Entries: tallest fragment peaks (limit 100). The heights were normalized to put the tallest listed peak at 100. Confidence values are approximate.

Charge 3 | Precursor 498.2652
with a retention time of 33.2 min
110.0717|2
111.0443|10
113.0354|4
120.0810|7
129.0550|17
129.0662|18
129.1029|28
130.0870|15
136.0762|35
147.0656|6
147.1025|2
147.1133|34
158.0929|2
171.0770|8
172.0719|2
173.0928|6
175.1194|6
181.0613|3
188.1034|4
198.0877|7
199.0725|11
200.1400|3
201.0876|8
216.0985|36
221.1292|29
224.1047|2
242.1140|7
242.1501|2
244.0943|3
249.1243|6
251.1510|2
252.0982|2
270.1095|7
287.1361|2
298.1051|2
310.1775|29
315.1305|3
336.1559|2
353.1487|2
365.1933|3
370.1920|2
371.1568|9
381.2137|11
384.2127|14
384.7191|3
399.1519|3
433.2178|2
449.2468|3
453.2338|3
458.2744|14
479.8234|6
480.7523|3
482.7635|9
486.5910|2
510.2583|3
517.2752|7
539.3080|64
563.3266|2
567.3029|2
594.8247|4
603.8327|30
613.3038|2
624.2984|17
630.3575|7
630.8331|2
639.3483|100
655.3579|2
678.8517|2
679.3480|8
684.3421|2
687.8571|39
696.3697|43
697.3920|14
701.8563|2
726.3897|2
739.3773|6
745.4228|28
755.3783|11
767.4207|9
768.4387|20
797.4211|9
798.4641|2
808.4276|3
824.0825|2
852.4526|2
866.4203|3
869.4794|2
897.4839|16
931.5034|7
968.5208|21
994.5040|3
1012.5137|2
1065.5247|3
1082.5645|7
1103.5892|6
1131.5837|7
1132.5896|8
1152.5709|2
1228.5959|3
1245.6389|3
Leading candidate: TNAEIRAINEAYK
Confidence: secure, 99%
PTMs: none; Matched intensity: 57%; From protein: Annexin A6 (ANXA6, P08133); Location: 466-478; Measured neutral mass: 1491.774 Da; Residues whose order the peaks leave open: A7-I8
Fragment ions: 639.35 y11++ | 539.31 y9++ | 696.37 y12++ | 687.86 y12-NH3++ | 216.10 b2 | 136.08 Imm-Y | 147.11 y1 | 603.83 y10++ | 310.18 y2 | 129.10 y1-H2O | 624.30 y5 | 130.09 y1-NH3 | 381.21 y3 | 199.07 b2-NH3 | 482.76 y8++ | 201.09 int AE | 198.09 b2-H2O | 270.11 b3-NH3 | 739.38 b7-NH3 | 173.09 int AE-CO | 594.82 y10-H2O++ | 188.10 a2 | 315.13 int NAE | 244.09 int NE | 808.43 y7 | 399.15 b4-NH3 | 510.26 y4 | 869.48 b8 | 287.14 b3 | 852.45 b8-NH3 | 370.19 b7-NH3++ | 630.83 y11-NH3++

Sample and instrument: This sample is of Homo sapiens origin. Protease used: trypsin. Frag. method: HCD.